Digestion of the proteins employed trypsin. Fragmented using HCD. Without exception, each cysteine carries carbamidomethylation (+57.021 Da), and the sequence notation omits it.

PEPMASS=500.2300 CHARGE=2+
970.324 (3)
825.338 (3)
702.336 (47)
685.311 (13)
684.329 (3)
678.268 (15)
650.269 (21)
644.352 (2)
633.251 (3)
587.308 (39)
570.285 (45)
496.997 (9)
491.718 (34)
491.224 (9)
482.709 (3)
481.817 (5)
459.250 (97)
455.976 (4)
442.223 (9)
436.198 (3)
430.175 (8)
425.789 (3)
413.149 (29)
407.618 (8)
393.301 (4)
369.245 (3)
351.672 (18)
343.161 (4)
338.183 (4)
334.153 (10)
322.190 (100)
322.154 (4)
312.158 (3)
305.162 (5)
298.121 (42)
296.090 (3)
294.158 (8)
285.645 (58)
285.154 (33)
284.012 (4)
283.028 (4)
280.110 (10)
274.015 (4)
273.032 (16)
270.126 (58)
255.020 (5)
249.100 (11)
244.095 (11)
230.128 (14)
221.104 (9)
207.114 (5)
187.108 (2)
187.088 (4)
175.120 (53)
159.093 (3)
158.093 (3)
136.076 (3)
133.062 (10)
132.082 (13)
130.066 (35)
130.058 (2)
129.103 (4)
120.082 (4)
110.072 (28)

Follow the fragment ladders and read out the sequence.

Precursor m/z 500.2300 at 2+ works out to 998.445 Da neutral mass.

y ladder, starting at 19.018 for water plus a proton, read from the C-terminus:
y1 175.120: +156.102 = R
y2 322.190: +147.070 = F
y3 459.250: +137.060 = H
y4 587.308: +128.058 = Q
y5 702.336: +115.028 = D
From the final y ion to the whole peptide (MH+): 297.12 = a stretch of undetermined residues

b ladder from the N-terminus, baseline proton = 1.007:
b 298.121: +297.114 = a stretch of undetermined residues
b 413.149: +115.028 = D
b 678.268: +265.119 = tentatively H + Q, order unknown
b 825.338: +147.070 = F
Last b ion to MH+ minus water: 156.10 = R

These singly charged ions give only part of the sequence: <297.114>DQHFR.

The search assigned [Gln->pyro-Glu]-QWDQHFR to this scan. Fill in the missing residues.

297.114: [Gln->pyro-Glu]-QW, 297.111 by calculation
Total: 998.436 Da calculated, 998.445 Da from the precursor.

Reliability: 99%
Annotated peaks:
175.120,y(1) +R
322.190,y(2) +F
459.250,y(3) +H
587.308,y(4) +Q
294.158,y(4)²⁺
702.336,y(5) +D
351.672,y(5)²⁺
298.121,b(2) +[Gln->pyro-Glu]-QW
413.149,b(3) +D
678.268,b(5) +QH
825.338,b(6) +F
158.093,y(1)-NH3
305.162,y(2)-NH3
442.223,y(3)-NH3
570.285,y(4)-NH3
285.645,y(4)-NH3²⁺
684.329,y(5)-H2O
685.311,y(5)-NH3
343.161,y(5)-NH3²⁺
436.198,y(6)-NH3²⁺
280.110,b(2)-H2O
270.126,a(2)
650.269,a(5)
491.224,parent-H2O²⁺
491.718,parent-NH3²⁺
244.095,internal DQ
430.175,internal WDQ
110.072,imm. H
120.082,imm. F
159.093,imm. W